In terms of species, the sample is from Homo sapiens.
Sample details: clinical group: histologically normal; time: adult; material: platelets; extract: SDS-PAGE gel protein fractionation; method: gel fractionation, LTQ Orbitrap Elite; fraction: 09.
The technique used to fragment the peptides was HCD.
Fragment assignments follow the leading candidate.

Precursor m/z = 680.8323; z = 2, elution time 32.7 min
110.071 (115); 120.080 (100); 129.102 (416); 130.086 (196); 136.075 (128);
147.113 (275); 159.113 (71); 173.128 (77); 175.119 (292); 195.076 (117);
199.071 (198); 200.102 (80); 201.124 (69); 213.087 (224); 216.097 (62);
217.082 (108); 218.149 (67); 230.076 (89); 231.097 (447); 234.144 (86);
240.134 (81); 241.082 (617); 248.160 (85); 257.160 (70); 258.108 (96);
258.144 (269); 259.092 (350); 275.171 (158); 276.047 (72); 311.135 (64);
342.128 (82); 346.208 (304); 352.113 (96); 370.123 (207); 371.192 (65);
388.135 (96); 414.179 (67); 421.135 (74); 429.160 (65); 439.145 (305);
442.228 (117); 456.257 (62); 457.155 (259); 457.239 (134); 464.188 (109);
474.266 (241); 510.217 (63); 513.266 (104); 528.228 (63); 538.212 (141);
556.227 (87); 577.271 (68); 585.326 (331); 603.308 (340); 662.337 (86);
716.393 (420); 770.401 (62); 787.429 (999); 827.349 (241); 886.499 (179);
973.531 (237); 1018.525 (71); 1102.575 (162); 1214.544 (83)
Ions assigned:
147.11	y1
275.17	y2
346.21	y3
474.27	y4
603.31	y5
716.39	y6
787.43	y7
886.50	y8
973.53	y9
1102.58	y10
259.09	b2
388.14	b3
1214.54	b11
129.10	y1-18
130.09	y1-17
257.16	y2-18
258.14	y2-17
456.26	y4-18
457.24	y4-17
770.40	y7-17
241.08	b2-18
370.12	b3-18
457.16	b4-18
556.23	b5-18
231.10	a2
199.07	internal ES-18
200.10	internal QA
217.08	internal ES
258.11	internal EQ
371.19	internal LEQ
442.23	internal ALEQ
Candidate peptides:
1. EEESVALEQAQK, almost certain, 99%
Calculated monoisotopic mass: 1359.6518 Da; Share of listed intensity explained: 66%; Bond coverage: 10 of 11; Source protein: Caveolae-associated protein 2 (CAVIN2, O95810); Protein's organism: Homo sapiens; Precursor neutral mass: 1359.650 Da